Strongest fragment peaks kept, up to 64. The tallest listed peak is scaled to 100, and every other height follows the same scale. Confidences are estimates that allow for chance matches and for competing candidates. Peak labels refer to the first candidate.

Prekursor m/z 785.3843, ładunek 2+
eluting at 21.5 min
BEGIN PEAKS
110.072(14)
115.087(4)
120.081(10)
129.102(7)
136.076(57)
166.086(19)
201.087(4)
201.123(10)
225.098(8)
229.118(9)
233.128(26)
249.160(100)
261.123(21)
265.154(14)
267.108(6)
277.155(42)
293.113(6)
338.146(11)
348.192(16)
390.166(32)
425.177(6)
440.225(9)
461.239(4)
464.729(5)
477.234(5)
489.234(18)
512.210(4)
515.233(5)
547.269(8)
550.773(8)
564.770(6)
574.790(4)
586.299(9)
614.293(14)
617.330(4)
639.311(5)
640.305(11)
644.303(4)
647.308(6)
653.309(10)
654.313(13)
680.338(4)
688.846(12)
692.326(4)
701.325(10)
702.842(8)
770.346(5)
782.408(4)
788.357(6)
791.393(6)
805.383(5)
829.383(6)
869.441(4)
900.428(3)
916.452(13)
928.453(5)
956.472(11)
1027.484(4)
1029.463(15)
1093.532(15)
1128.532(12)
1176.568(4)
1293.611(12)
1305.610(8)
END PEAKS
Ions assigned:
- 166.086: y1
- 265.154: y2
- 654.313: y5
- 782.408: y6
- 869.441: y7
- 956.472: y8
- 1093.532: y9
- 547.269: y9^2
- 1293.611: y11
- 647.308: y11^2
- 277.155: b2
- 348.192: b3
- 477.234: b4
- 614.293: b5
- 701.325: b6
- 788.357: b7
- 916.452: b8
- 1176.568: b10
- 1305.610: b11
- 653.309: b11^2
- 702.842: b12^2
- 770.346: b7-H2O
- 644.303: b11-H2O^2
- 249.160: a2
- 586.299: a5
- 201.087: int. AE
- 201.123: int. EV-CO
- 225.098: int. HS
- 229.118: int. EV
- 233.128: int. PY-CO
- 261.123: int. PY
- 267.108: int. EH
- 293.113: int. YE
- 338.146: int. AEH
- 390.166: int. PYE
- 425.177: int. AEHS
- 440.225: int. HSSK
- 489.234: int. PYEV
- 110.072: immonium H
- 120.081: immonium F
- 136.076: immonium Y
First choice: YIAEHSSKPYEVF (confidence 99%)
Formula: C74H104N16O22; Calculated monoisotopic mass: 1568.7511 Da; Backbone bonds with an ion: 10 of 12; Species: Thermoclostridium stercorarium; Termini: one end was not made by the enzyme; Residues whose order the peaks leave open: Y1-I2, P9-Y10

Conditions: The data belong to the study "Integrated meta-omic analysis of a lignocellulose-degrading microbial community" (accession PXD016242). Cells separated from substrate by centrifugation, bead-beating lysis, SDS-PAGE with each lane cut into 16 slices, in-gel trypsin digestion, C18 desalting; nanoLC-MS/MS on Q Exactive, 90 min gradient, data-dependent top-10, label-free quantification. Sample details: organism: SEM1b microbial consortium (Ruminiclostridium thermocellum, Coprothermobacter proteolyticus, Methanothermobacter thermautotrophicus and others); material: cells from culture; medium: spruce cellulose medium; time: 38 h. For digestion, trypsin was used. Setup: Q Exactive, HCD.